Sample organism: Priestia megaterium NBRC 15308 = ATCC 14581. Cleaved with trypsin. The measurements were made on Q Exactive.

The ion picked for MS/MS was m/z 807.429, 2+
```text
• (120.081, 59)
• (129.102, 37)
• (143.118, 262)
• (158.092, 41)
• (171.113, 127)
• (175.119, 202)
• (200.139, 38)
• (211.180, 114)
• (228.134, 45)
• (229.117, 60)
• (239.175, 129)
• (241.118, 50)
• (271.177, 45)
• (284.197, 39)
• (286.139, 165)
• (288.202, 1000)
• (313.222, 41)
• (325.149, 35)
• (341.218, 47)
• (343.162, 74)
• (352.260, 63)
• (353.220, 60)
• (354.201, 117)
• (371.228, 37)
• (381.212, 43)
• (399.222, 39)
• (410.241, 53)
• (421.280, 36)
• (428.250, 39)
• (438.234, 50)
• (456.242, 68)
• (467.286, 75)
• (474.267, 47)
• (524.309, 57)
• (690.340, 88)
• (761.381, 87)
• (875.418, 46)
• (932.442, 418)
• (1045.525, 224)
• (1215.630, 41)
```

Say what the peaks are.
  175.119 y1 +R
  288.202 y2 +I
  474.267 y4 +AD
  690.340 y6 +SE
  761.381 y7 +A
  875.418 y8 +N
  932.442 y9 +G
  1045.525 y10 +L
  1215.630 y12 +GL
  171.113 b2 +GI
  284.197 b3 +L
  399.222 b4 +D
  456.242 b5 +G
  158.092 y1-17
  271.177 y2-17
  381.212 b4-18
  438.234 b5-18
  143.118 a2
  371.228 a4
  428.250 a5
  229.117 int(LD)
  286.139 int(LDG)
  341.218 int(GLLG)

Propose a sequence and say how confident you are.
GILDGLLGNASEADIR
Confidence: 99%

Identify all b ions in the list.
b2, b3, b4 and b5.